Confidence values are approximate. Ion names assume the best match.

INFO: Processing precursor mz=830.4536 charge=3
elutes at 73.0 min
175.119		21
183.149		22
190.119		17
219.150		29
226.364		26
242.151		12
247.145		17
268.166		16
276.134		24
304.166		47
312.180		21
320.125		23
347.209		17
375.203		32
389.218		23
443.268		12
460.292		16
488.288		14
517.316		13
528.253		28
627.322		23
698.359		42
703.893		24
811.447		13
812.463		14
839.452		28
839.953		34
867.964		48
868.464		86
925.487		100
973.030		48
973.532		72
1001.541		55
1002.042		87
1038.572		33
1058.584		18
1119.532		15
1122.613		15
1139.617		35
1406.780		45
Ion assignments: y_1 = 175.12, y_2 = 312.18, y_4 = 528.25, y_5 = 627.32, y_6 = 698.36, y_7 = 811.45, y_8 = 868.46, y_9 = 925.49, y_10 = 1038.57, y_11 = 1139.62, y_14 = 1406.78, y_14++ = 703.89, y_17++ = 839.45, y_18++ = 867.96, y_20++ = 973.03, y_21++ = 1001.54, b_2 = 247.15, b_3 = 304.17, b_4 = 375.20, b_5 = 488.29, b_9 = 812.46, a_2 = 219.15, a_4 = 347.21, a_5 = 460.29, int(GAL) = 242.15, int(LGP) = 268.17, int(FGA) = 276.13, int(FGAL) = 389.22, y_17++ 13C = 839.95, y_20++ 13C = 973.53, y_21++ 13C = 1002.04
Best candidate: VFGALGPIGPSSPGLTLGGLAVSEHR (99%)
Mods: none | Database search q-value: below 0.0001 | Organism: Homo sapiens | Measured neutral mass: 2488.339 Da | Residues whose order the peaks leave open: V1-F2, P7-I8, P10-S12, P13-L15, S23-E24

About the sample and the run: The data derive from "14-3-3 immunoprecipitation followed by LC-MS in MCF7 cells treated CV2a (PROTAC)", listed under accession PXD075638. Source species: Homo sapiens. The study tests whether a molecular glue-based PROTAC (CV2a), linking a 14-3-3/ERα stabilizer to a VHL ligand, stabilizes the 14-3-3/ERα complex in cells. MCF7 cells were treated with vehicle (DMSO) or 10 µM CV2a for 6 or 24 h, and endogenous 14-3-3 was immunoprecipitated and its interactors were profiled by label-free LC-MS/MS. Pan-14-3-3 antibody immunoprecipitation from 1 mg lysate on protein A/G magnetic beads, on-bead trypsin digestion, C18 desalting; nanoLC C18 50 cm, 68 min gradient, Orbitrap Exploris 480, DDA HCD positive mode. Conditions of this sample: strain: MCF7; material: cells; extract: pan-14-3-3 immunoprecipitation. The proteins underwent trypsin digestion. Instrument used: Orbitrap Exploris 480. Fragmentation used: HCD.